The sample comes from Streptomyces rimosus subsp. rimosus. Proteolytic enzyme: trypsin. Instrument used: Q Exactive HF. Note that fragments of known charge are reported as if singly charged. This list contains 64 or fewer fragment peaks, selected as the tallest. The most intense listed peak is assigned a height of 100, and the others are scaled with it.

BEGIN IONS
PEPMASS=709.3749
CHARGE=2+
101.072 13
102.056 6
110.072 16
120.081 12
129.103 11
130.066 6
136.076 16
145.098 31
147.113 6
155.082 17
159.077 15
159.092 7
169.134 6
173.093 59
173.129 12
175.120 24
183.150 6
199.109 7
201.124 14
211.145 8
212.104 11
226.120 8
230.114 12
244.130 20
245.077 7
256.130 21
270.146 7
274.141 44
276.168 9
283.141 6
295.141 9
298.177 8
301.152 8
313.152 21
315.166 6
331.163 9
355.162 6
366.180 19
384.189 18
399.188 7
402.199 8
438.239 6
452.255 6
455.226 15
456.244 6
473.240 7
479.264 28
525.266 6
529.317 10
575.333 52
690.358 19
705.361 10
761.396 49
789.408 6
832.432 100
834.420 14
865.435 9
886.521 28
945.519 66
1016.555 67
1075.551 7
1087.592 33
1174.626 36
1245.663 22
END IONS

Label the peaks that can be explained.
832.432 is y7, 1016.555 is y9, 945.519 is y8, 173.093 is b2, 575.333 is y4, 761.396 is y6, 1174.626 is y11, 1087.592 is y10, 145.098 is a2, 175.120 is y1, 1245.663 is y12, 313.152 is b4-H2O, 244.130 is b3, 690.358 is y5, 384.189 is b5-H2O, 155.082 is b2-H2O, 455.226 is b6-H2O, 159.077 is int AS, 230.114 is int AAS, 212.104 is int AAS-H2O, 276.168 is y2, 331.163 is b4, 301.152 is int AASA, 226.120 is b3-H2O, 402.199 is b5, 159.092 is imm. W, 473.240 is b6

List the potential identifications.
TAASAALAADWLTR, almost certain, 99%

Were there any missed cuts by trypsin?
Missed sites: 0.

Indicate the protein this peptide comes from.
Alanine dehydrogenase (SRIMR7_20510, A0ABY3Z3Y4), residues 125 to 138.

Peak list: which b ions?
b2, b3, b4, b5 and b6.

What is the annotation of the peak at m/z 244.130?
The ion observed at m/z 244.130 is b3. It represents the first 3 residues (TAA), charge 1+.